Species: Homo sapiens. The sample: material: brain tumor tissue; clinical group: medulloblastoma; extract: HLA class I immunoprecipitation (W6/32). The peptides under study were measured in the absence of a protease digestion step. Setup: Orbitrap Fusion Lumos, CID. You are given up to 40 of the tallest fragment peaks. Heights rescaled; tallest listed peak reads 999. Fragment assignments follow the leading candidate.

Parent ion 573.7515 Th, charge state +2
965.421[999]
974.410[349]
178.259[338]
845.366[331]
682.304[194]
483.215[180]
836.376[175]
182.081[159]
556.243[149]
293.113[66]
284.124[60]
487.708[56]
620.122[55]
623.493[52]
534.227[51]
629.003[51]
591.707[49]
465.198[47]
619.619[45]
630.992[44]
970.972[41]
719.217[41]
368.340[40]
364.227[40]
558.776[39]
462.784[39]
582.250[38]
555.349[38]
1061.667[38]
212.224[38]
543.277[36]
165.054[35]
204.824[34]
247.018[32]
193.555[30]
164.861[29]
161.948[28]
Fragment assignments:
182.081 y1 +Y
682.304 y5
845.366 y6 +Y
974.410 y7 +E
487.708 y7²⁺
465.198 b4
836.376 b7 +KNE
965.421 b8 +E
483.215 b8²⁺
293.113 y2-H2O
284.124 b3-H2O
ID: ATEYKNEEY, very strong
Formula: C50H71N11O20
Calculated monoisotopic mass: 1145.4877 Da
Precursor error: +0.7 ppm
Protein match: YTH domain-containing protein 1 (YTHDC1, Q96MU7)
Neutral mass: 1145.488 Da